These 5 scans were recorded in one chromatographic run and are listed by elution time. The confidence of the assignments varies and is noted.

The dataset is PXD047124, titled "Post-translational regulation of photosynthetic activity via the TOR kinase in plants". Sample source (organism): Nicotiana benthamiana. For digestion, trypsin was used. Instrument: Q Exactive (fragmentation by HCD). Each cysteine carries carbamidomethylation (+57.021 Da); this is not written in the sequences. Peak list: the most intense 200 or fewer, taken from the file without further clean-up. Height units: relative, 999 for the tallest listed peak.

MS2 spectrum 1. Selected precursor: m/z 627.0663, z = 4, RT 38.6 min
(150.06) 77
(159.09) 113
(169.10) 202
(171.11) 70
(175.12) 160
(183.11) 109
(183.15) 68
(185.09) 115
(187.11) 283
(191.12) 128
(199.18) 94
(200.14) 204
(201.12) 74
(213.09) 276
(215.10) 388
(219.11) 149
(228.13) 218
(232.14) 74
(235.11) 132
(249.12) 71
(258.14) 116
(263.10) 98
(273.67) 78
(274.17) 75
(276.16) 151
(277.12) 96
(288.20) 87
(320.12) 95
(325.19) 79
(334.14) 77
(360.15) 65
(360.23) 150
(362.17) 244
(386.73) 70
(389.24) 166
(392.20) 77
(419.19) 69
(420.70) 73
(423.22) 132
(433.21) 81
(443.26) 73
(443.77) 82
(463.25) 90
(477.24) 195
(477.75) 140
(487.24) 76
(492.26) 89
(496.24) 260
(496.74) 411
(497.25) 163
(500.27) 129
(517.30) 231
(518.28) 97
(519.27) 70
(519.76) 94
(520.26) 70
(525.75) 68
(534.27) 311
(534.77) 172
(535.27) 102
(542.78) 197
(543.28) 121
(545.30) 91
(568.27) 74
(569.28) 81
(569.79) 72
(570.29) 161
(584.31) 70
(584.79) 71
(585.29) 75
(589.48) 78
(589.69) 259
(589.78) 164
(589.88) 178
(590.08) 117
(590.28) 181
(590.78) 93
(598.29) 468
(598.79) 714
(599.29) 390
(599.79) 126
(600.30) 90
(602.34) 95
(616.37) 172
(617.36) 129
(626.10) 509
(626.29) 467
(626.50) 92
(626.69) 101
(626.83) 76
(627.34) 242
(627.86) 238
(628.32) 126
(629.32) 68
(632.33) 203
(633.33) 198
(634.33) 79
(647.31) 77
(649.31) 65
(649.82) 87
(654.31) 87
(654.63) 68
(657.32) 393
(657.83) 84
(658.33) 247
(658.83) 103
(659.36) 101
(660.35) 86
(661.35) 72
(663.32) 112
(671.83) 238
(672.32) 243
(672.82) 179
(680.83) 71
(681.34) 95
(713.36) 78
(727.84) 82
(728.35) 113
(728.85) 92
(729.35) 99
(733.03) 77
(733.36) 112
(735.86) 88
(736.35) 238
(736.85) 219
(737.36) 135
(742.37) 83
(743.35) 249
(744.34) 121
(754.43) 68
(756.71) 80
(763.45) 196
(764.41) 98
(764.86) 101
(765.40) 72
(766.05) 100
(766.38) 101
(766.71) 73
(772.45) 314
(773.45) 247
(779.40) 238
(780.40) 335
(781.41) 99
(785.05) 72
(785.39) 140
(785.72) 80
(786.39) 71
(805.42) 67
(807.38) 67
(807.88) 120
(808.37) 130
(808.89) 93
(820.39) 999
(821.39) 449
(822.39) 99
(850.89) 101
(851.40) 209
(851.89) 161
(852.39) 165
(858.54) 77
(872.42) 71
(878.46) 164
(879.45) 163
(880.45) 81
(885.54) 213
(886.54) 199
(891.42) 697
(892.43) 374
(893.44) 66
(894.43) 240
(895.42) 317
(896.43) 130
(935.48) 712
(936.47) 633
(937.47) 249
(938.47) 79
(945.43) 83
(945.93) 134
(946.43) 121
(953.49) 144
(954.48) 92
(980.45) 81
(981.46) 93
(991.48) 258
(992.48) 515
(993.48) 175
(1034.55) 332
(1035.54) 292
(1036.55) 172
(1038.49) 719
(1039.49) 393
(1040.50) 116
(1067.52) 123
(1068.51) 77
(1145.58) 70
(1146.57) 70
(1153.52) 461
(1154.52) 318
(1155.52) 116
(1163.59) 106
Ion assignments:
* 258.14 = y2-H2O
* 276.16 = y2
* 320.12 = int(GDF)
* 325.19 = int(PLN)
* 362.17 = int(DFV)
* 389.24 = y3
* 419.19 = int(VGDF)
* 420.70 = b7++
* 433.21 = int(FQ[Deamidated]VG)
* 477.24 = b8++
* 477.75 = b8++ M+1
* 500.27 = y4-NH3
* 517.30 = y4
* 525.75 = b9-NH3++
* 534.27 = b9++
* 534.77 = b9++ M+1
* 535.27 = b9++ M+2
* 589.78 = b10-NH3++
* 590.28 = b10-NH3++ M+1
* 590.78 = b10-NH3++ M+2
* 598.29 = b10++
* 616.37 = y5
* 647.31 = y11-NH3++
* 663.32 = b11-NH3++
* 671.83 = b11++
* 672.32 = y17+++
* 727.84 = b12-NH3++
* 728.35 = b12-NH3++ M+1
* 728.85 = b12-NH3++ M+2
* 729.35 = int(PLNQFQ[Deamidated])
* 736.35 = b12++
* 736.85 = b12++ M+1
* 737.36 = b12++ M+2
* 743.35 = b6
* 763.45 = y6
* 878.46 = y7
* 935.48 = y8
* 945.43 = b16++
* 945.93 = b16++ M+1
* 946.43 = b16++ M+2
* 953.49 = b8
* 1034.55 = y9
* 1067.52 = b9
* 1145.58 = y10-H2O
* 1146.57 = y10-H2O M+1
* 1163.59 = y10
Peptide call: KYQAHDPLNQFQ[Deamidated]VGDFVQLEK - likely, 65% / KYQAHDPLNQ[Deamidated]FQVGDFVQLEK - unlikely, 15% / KYQAHDPLNQFQVGDFVQLEK selected as M+1 - unlikely, 15%

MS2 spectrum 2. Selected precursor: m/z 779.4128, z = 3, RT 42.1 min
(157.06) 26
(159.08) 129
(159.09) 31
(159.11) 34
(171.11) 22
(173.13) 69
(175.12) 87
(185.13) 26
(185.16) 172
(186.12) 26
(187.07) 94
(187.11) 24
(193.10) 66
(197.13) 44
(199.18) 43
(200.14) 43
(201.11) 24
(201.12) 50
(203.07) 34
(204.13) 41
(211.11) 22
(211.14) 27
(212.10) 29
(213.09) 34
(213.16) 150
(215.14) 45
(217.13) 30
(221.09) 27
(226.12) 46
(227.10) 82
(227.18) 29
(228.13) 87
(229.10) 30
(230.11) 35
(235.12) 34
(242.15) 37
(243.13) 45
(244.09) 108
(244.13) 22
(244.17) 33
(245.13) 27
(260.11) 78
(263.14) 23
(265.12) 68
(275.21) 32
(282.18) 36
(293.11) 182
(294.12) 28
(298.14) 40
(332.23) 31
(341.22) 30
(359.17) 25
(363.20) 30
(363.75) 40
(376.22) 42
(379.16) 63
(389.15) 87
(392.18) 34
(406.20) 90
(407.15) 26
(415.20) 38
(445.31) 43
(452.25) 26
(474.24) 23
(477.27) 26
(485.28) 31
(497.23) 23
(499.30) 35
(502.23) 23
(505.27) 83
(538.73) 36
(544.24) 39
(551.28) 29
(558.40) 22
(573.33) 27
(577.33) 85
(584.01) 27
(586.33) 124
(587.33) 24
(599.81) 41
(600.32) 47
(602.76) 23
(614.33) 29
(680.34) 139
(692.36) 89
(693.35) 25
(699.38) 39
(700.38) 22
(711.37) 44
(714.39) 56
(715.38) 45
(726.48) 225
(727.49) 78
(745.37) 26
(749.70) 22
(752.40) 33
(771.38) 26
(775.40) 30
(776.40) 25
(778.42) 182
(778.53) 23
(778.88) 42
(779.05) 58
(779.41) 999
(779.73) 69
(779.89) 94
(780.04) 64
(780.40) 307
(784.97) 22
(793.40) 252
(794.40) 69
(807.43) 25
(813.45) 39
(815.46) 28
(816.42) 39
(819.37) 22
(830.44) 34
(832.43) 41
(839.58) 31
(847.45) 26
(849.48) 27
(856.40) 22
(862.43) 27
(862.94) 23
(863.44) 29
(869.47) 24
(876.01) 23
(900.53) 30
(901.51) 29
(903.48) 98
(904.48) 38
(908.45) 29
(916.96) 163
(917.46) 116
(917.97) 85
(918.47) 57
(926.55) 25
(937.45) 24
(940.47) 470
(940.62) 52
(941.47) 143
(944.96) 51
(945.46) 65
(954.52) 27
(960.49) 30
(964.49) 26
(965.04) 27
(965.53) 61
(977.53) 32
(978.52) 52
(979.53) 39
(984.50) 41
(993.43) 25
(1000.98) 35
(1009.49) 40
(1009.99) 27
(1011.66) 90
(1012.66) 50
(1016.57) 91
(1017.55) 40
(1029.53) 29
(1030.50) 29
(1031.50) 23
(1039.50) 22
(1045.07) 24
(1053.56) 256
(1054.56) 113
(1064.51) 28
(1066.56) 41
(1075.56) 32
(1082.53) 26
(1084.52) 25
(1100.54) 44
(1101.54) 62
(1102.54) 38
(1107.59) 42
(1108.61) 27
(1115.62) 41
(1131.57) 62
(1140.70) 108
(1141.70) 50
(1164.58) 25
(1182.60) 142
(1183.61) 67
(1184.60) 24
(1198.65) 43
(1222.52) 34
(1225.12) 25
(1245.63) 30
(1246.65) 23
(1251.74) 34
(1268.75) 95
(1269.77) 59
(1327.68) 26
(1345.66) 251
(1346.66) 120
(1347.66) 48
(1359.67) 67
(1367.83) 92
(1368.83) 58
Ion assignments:
* 159.08 = a2
* 186.12 = y2-H2O
* 187.07 = b2
* 187.11 = y2-NH3
* 204.13 = y2
* 244.09 = b3
* 332.23 = y3
* 363.75 = y7++
* 379.16 = a4
* 389.15 = b4-H2O
* 407.15 = b4
* 445.31 = y4
* 558.40 = y5
* 726.48 = y7
* 727.49 = y7 M+1
* 839.58 = y8
* 900.53 = y17++
* 940.62 = y9
* 965.04 = y18++
* 1011.66 = y10
* 1012.66 = y10 M+1
* 1066.56 = b20++
* 1140.70 = y11
* 1141.70 = y11 M+1
* 1251.74 = y12-NH3
* 1268.75 = y12
* 1367.83 = y13
* 1368.83 = y13 M+1
Peptide call: DAGYETMTVVQEATLPAILKGK selected as M+1 - confident, 99%
Modifications: none

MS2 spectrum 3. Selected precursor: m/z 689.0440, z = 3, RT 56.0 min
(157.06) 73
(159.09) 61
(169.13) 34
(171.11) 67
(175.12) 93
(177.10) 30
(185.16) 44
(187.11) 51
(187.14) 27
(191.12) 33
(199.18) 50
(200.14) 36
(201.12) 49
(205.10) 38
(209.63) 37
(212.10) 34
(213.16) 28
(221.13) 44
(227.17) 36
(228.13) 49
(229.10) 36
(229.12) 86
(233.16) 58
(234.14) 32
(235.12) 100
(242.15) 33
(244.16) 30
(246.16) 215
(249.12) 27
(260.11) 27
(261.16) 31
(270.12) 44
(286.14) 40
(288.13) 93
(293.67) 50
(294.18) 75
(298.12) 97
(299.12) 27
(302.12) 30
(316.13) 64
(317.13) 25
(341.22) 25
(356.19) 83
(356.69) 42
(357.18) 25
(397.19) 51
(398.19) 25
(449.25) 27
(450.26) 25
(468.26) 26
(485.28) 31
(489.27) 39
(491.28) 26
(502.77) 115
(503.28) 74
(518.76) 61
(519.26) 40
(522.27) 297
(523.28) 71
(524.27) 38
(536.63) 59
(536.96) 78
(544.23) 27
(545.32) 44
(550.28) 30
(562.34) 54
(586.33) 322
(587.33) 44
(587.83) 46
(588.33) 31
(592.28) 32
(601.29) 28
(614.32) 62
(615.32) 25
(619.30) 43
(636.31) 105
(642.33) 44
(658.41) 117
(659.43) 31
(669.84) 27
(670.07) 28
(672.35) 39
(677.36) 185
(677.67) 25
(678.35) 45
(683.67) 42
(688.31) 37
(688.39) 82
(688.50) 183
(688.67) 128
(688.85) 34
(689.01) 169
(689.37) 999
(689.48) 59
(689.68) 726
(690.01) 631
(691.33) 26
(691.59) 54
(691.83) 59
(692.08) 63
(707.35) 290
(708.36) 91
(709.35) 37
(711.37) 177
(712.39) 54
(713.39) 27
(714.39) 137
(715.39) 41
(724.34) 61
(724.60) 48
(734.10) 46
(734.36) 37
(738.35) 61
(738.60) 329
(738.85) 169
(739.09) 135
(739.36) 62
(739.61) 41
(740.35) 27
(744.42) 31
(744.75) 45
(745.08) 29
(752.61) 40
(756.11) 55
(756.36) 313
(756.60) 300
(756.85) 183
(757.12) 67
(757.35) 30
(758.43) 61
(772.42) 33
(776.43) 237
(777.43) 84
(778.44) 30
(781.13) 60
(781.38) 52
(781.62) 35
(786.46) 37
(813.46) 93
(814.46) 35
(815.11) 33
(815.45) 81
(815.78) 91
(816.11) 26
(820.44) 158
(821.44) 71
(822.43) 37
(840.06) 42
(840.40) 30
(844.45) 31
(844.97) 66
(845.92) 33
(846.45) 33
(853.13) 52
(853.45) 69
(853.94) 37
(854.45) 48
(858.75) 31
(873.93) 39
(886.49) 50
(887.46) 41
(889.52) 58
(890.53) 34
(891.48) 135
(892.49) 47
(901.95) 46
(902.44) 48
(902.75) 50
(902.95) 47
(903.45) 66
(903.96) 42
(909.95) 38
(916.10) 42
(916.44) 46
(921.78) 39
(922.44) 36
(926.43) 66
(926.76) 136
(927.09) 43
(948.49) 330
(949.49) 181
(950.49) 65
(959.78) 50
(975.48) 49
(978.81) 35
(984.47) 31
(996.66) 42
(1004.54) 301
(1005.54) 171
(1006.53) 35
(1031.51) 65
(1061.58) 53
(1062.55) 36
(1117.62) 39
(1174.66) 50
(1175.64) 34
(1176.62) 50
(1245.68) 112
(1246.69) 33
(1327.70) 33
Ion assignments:
* 235.12 = b2
* 242.15 = int(LGA)
* 286.14 = int(DLG)
* 294.18 = y2
* 357.18 = int(DLGA)
* 449.25 = b4
* 502.77 = b9++
* 503.28 = b9++ M+1
* 522.27 = y4
* 523.28 = y4 M+1
* 562.34 = b5
* 587.83 = b11++
* 588.33 = b11++ M+1
* 636.31 = y5
* 677.36 = b6
* 707.35 = y6
* 708.36 = y6 M+1
* 758.43 = b7-H2O
* 772.42 = b15++
* 776.43 = b7
* 777.43 = b7 M+1
* 820.44 = y7
* 889.52 = b8
* 890.53 = b8 M+1
* 891.48 = y8
* 892.49 = y8 M+1
* 948.49 = y9
* 949.49 = y9 M+1
* 950.49 = y9 M+2
* 1004.54 = b9
* 1005.54 = b9 M+1
* 1061.58 = y10
* 1117.62 = b10
* 1174.66 = b11
* 1176.62 = y11
* 1245.68 = b12
* 1246.69 = b12 M+1
Peptide call: PHTLLDVLDLGAIANPMFK - confident, 99%
Modifications: none
Cleavage: one end was not made by the enzyme

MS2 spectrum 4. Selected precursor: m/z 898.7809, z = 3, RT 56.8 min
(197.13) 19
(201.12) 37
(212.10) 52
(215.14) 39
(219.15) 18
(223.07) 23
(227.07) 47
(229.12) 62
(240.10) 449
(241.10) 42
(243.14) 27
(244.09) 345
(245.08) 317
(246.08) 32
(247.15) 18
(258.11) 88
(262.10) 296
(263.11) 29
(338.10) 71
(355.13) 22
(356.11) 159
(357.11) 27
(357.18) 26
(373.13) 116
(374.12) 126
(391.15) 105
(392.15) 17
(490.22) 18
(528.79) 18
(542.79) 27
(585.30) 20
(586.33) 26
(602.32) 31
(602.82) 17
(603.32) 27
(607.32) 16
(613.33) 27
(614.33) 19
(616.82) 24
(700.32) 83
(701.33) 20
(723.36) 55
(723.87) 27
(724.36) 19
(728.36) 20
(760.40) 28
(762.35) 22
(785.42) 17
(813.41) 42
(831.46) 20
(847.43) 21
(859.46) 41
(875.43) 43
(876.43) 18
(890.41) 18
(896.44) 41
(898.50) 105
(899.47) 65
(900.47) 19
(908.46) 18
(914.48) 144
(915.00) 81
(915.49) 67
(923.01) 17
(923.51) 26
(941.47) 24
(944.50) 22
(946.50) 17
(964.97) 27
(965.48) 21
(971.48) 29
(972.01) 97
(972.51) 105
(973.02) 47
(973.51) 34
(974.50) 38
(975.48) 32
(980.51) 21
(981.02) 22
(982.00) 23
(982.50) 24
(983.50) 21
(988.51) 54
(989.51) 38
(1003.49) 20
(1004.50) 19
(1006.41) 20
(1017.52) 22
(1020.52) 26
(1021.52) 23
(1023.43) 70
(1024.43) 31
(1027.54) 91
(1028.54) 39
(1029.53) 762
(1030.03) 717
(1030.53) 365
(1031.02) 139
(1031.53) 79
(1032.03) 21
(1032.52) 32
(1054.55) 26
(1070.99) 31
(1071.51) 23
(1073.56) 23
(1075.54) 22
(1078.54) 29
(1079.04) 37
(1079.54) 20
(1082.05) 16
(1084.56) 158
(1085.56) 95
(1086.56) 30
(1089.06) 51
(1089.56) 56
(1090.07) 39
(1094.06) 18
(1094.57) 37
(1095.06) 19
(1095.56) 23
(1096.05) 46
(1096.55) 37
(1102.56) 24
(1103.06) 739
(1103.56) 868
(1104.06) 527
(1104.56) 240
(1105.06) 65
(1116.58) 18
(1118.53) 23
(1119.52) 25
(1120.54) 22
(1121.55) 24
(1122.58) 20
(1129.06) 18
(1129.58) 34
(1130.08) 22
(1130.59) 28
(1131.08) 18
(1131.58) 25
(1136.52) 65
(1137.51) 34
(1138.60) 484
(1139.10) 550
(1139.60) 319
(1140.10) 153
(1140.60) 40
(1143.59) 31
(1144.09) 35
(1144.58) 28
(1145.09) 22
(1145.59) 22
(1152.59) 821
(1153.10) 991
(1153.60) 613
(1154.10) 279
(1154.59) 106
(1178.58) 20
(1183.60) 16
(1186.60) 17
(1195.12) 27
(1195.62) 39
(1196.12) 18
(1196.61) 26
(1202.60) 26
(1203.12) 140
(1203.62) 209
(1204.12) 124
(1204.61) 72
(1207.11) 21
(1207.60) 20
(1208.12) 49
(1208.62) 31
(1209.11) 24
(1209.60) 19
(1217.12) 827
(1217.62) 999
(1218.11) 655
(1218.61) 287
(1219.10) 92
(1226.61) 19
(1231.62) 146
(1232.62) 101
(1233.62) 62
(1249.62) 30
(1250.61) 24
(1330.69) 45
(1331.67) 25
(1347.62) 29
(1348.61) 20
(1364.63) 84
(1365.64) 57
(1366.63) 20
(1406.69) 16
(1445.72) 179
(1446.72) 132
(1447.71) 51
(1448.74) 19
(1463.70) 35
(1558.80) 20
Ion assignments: nothing assigned
Peptide call: no confident match

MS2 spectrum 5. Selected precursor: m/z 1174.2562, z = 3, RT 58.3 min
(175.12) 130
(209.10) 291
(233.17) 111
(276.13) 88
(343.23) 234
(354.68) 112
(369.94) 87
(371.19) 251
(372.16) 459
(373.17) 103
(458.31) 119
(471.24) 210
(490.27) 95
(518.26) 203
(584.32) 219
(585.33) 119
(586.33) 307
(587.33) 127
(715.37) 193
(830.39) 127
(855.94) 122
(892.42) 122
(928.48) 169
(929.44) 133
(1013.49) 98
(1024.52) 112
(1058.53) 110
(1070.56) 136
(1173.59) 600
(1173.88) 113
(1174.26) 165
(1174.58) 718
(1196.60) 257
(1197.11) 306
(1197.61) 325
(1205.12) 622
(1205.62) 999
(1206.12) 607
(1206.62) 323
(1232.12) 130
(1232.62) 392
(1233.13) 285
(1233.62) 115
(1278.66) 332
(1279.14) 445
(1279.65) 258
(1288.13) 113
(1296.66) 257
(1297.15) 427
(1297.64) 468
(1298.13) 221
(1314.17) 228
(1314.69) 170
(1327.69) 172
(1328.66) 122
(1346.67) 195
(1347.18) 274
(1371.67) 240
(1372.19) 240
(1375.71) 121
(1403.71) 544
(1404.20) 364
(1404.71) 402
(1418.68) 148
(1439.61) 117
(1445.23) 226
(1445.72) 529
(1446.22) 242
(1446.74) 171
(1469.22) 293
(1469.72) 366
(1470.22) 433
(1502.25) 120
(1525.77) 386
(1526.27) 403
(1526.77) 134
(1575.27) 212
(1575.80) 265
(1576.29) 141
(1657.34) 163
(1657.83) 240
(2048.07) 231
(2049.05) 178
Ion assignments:
* 343.23 = y3
* 371.19 = b3
* 490.27 = a4
* 518.26 = b4
* 1196.60 = y21-NH3++
* 1197.11 = y21-NH3++ M+1
* 1197.61 = y21-NH3++ M+2
* 1205.12 = y21++
* 1205.62 = y21++ M+1
* 1206.12 = y21++ M+2
* 1206.62 = y21++ M+3
* 1278.66 = y22++
* 1314.17 = y23++
* 1371.67 = b11
* 1445.23 = y25++
* 1445.72 = y25++ M+1
* 1446.22 = y25++ M+2
* 1575.27 = y27++
* 2048.07 = y18
* 2049.05 = y18 M+1
Peptide call: LEQFIFDAFPYTPSTALFEVVREEEFAPVK selected as M+1 - probable, 90%
Modifications: none